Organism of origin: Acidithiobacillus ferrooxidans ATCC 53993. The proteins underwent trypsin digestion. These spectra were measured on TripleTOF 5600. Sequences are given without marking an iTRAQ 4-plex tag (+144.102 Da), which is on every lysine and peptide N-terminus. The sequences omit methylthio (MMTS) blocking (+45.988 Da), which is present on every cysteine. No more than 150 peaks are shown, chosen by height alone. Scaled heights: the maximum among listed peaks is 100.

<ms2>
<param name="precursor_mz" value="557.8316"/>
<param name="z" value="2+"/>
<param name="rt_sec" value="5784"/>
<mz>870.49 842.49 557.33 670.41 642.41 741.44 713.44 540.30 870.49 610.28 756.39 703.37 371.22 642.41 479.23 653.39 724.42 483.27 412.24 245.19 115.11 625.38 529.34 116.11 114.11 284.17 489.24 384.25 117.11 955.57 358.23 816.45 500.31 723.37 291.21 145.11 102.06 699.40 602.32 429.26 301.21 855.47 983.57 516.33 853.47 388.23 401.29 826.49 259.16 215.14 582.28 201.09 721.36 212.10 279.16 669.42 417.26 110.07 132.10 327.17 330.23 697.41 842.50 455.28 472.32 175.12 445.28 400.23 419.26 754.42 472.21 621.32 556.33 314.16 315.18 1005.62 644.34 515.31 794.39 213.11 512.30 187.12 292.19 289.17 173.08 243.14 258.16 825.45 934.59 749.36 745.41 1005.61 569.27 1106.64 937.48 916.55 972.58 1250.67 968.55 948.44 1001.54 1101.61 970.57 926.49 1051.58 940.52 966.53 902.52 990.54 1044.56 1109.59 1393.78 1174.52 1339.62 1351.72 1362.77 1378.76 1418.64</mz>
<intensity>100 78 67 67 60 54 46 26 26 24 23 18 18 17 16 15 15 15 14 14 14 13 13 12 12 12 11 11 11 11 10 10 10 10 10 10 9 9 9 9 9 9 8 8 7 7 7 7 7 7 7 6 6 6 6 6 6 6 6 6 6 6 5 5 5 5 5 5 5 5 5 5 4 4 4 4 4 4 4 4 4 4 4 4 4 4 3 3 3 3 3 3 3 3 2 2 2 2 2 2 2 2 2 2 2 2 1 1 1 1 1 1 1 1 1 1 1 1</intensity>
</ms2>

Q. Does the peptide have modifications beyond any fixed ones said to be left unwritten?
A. Negative.

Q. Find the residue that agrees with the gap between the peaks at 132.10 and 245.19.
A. The gap is 113.09, which matches leucine or isoleucine (L/I), residue mass 113.08.

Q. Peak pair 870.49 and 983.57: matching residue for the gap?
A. The gap comes to 113.08. The residue that fits is leucine or isoleucine (L/I), residue mass 113.08.

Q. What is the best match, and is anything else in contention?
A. RGAAGIAELL (prob. 99%)

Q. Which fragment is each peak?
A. reporter ion = 114.11; reporter ion = 115.11; reporter ion = 116.11; reporter ion = 117.11; y_1 = 132.10; y_2 = 245.19; b_5++ = 279.16; b_1 = 301.21; b_2 = 358.23; b_7++ = 371.22; b_3-NH3 = 412.24; b_3 = 429.26; b_4-NH3 = 483.27; b_4 = 500.31; b_5-NH3 = 540.30; a_6 = 642.41; b_6-NH3 = 653.39; b_6 = 670.41; a_7 = 713.44; b_7-NH3 = 724.42; b_7 = 741.44; a_8 = 842.49; b_8-NH3 = 853.47; b_8 = 870.49; a_9 = 955.57; b_9-NH3 = 966.53; b_9 = 983.57

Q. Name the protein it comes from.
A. Roadblock/LAMTOR2 domain-containing protein (DN052_09245, A0A2W1KMR7), residues 111 to 120.

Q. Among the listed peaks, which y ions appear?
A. y1 and y2.